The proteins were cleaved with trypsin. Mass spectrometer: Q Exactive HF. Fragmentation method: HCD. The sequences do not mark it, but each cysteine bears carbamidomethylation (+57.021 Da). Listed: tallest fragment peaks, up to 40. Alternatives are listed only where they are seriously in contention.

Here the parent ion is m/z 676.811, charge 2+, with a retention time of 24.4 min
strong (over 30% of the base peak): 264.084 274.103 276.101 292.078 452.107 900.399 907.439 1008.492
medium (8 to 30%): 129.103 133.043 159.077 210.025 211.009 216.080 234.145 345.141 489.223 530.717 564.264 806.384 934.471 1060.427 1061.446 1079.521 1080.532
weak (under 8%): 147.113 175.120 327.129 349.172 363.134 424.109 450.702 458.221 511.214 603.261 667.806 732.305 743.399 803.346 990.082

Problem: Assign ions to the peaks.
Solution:
mz,ion
147.113,y1 +K
234.145,y2 +S
349.172,y3 +D
564.264,y5 +SQ
806.384,y7 +EL
907.439,y8 +T
1008.492,y9 +T
1079.521,y10 +A
159.077,b2 +TG
274.103,b3 +D
345.141,b4 +A
129.103,y1-H2O
327.129,b4-H2O
667.806,parent-H2O 2+
1080.532,y10 iso1

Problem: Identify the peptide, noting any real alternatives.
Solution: TGDATTELSQDSK (prob. 99%)

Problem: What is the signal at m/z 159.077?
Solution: The signal at m/z 159.077 corresponds to b2, namely the first 2 residues (TG), charge 1+.

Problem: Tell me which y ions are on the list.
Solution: y1, y2, y3, y5, y7, y8, y9 and y10.

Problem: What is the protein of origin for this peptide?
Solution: Collagen alpha-1(XII) chain (COL12A1, Q99715), residues 988 to 1000.